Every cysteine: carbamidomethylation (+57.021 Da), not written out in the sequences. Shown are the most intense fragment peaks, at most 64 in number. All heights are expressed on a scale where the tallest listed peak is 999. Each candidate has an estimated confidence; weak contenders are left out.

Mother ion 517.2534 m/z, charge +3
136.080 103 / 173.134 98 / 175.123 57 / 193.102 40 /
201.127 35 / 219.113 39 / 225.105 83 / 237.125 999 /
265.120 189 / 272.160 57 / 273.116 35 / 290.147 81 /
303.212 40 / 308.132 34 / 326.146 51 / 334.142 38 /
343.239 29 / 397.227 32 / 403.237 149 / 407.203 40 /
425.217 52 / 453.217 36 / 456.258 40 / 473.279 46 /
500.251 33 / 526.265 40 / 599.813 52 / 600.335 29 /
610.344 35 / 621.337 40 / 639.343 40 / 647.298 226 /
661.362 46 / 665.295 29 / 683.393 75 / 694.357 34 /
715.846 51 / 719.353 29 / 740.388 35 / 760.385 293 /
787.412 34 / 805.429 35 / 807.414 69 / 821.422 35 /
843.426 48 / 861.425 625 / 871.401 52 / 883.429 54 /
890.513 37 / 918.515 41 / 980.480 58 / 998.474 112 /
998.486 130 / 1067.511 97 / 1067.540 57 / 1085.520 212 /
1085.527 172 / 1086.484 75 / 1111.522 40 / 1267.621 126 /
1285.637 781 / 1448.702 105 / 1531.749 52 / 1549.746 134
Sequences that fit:
#1 TYSISHTLEDLDR 99%
Elemental formula: C66H104N18O25
Monoisotopic mass: 1548.7420 Da
Precursor error: -2.3 ppm
Share of listed intensity explained: 68%
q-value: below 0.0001
Order not shown by the fragments: E9-D10, D12-R13
Marked peaks:
237.13  a2
265.12  b2
273.12  y2-NH3
290.15  y2
326.15  int(SHT)
334.14  b3-H2O
403.24  y3
425.22  int(SISH)
500.25  y4-H2O
599.81  y10^2
647.30  y5
715.85  y12-H2O^2
760.39  y6
843.43  y7-H2O
861.43  y7
980.48  y8-H2O
998.49  y8
1067.51  y9-H2O
1085.52  y9
1267.62  y11-H2O
1285.64  y11
1448.70  y12
1549.75  parent

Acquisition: Proteins were proteolysed with trypsin.